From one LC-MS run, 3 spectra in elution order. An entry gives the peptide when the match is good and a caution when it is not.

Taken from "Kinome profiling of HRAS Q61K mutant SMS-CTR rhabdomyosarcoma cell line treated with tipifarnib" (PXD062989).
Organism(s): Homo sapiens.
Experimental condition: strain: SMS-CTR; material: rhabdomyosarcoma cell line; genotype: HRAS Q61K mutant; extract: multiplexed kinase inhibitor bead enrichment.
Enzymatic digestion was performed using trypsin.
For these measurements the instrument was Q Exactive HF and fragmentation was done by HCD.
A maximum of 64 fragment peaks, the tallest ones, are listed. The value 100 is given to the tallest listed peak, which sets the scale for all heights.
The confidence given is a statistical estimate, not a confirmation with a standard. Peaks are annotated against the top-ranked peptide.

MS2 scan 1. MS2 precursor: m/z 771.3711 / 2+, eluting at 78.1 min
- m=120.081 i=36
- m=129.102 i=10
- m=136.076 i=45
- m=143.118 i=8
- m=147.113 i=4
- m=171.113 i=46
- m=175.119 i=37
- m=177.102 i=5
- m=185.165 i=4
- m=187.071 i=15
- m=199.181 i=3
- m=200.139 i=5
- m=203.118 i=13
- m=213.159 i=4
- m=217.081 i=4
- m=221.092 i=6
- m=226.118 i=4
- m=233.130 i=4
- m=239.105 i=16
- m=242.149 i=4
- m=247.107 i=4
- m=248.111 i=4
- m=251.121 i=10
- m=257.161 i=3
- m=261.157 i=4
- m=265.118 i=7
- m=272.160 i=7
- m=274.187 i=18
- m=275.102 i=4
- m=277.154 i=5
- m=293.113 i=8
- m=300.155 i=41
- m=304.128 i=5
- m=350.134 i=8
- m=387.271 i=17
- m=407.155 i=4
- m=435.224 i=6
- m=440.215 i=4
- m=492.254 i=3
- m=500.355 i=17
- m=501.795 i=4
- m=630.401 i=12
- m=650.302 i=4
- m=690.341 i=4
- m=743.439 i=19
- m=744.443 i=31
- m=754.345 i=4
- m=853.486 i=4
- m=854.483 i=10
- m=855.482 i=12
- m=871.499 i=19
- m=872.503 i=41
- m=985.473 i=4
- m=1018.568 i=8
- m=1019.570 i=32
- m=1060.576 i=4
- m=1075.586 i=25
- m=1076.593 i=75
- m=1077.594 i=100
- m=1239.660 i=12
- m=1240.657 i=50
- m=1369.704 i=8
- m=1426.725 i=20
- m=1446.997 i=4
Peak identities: no assignments
Likeliest peptide: no peptide assigned

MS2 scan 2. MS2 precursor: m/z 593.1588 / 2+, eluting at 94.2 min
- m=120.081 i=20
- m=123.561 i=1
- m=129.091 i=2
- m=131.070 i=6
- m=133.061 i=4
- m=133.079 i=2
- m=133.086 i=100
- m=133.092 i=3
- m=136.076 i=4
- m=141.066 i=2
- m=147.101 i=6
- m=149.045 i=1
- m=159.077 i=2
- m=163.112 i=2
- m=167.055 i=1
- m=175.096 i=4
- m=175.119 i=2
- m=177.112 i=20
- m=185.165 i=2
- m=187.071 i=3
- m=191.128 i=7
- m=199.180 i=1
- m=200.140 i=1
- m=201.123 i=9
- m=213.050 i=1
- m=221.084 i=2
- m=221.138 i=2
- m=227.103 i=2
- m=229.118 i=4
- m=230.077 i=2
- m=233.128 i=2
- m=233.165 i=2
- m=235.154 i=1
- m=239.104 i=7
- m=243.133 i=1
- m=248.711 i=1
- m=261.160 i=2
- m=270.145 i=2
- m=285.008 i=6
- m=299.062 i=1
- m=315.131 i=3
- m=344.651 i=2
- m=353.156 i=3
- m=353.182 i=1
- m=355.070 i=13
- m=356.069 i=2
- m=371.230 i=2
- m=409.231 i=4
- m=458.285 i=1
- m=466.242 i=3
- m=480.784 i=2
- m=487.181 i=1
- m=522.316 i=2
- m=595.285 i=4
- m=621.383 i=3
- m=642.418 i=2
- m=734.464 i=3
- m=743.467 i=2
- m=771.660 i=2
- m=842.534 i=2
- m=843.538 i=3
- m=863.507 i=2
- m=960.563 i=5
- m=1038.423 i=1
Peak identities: no assignments
Likeliest peptide: none found
A peptide near this m/z would explain some peaks: GEQLFLEPELVIPHR, 3+, precursor 592.99. Ions: 175.119 y1; 187.071 b2; 315.131 b3; 409.231 y3; 522.316 y4; 621.383 y5; 734.464 y6; 863.507 y7; 960.563 y8

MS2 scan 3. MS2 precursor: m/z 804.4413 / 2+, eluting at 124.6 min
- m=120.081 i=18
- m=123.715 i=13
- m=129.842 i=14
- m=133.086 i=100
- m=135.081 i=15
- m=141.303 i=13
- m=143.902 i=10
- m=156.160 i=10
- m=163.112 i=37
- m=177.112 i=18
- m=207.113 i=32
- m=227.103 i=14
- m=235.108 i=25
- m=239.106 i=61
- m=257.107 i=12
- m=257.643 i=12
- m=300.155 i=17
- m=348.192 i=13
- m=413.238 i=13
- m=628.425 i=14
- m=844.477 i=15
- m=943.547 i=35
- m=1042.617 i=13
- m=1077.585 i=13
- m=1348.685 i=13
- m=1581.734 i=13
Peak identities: 844.477 y7; 943.547 y8; 1042.617 y9; 235.108 b2; 348.192 b3; 1348.685 b12; 207.113 a2; 120.081 imm F
Likeliest peptide: SFLAM(ox)VVDIVQELK 0.90
PTMs: oxidation on M5
Elemental formula: C73H122N16O22S
Precursor error: +2.5 ppm
Residues the ladder does not order: S1-F2, A4-M5, D8-E12, L13-K14